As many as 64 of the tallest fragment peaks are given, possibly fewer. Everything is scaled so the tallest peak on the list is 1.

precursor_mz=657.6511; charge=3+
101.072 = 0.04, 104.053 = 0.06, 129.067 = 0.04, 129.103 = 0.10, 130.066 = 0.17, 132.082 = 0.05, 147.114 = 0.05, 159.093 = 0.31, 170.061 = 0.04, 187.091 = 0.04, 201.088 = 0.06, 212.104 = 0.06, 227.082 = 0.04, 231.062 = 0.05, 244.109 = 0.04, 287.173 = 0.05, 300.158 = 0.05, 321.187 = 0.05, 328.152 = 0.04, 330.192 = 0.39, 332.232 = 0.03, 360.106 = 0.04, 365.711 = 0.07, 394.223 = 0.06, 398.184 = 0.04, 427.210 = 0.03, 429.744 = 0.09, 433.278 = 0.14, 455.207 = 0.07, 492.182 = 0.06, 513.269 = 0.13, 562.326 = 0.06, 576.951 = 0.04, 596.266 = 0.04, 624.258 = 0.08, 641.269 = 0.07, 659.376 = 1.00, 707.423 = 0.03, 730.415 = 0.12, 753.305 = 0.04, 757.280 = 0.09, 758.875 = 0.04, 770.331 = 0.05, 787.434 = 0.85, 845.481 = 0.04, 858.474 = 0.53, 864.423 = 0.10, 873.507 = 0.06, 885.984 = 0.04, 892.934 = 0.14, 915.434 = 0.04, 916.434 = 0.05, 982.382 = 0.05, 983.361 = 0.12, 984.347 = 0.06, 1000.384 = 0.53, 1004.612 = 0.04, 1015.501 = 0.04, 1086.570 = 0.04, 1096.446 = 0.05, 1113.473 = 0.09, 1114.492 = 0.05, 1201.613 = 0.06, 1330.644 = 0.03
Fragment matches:
147.114,y1 +K
332.232,y3 +GK
433.278,y4 +T
562.326,y5 +E
659.376,y6 +P
330.192,y6++
730.415,y7 +A
365.711,y7++
787.434,y8 +G
394.223,y8++
858.474,y9 +A
429.744,y9++
1201.613,y12 +DDL
758.875,y14++ +WE
864.423,y16++ +PN
892.934,y17++ +G
244.109,b2 +WG
455.207,b4 +PN
770.331,b6 +WE
1000.384,b8 +DD
1113.473,b9 +L
129.103,y1-H2O
321.187,y6-H2O++
624.258,b5-NH3
753.305,b6-NH3
982.382,b8-H2O
983.361,b8-NH3
1096.446,b9-NH3
427.210,a4
101.072,internal-AG-CO
129.067,internal-AG
212.104,internal-PN
231.062,internal-DD
287.173,internal-TGK
300.158,internal-DLA
328.152,internal-PET
360.106,internal-EDD
398.184,internal-PNW
513.269,internal-PETGK
757.280,internal-PNWEDD
159.093,immonium W
Candidate: WGPNWEDDLAGAPETGKK [99%]
Formula: C88H127N23O29
Theoretical neutral mass: 1969.9170 Da
Mass error: +7.3 ppm
Explained intensity: 83%
Bonds covered: 13 of 17
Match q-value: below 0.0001
Source protein: Nitrate reductase (DEACI_1356, A0A8S0VWC2)
Position in protein: 138-155
Taxon: Acididesulfobacillus acetoxydans
Residues whose order the peaks leave open: P3-N4, W5-E6, G16-K17

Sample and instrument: The material is from Acididesulfobacillus acetoxydans. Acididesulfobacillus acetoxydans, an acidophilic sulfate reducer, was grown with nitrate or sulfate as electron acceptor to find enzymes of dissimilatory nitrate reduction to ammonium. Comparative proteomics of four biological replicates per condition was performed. The digest was prepared with trypsin. Fragmentation by HCD; spectra measured on Orbitrap Exploris 480.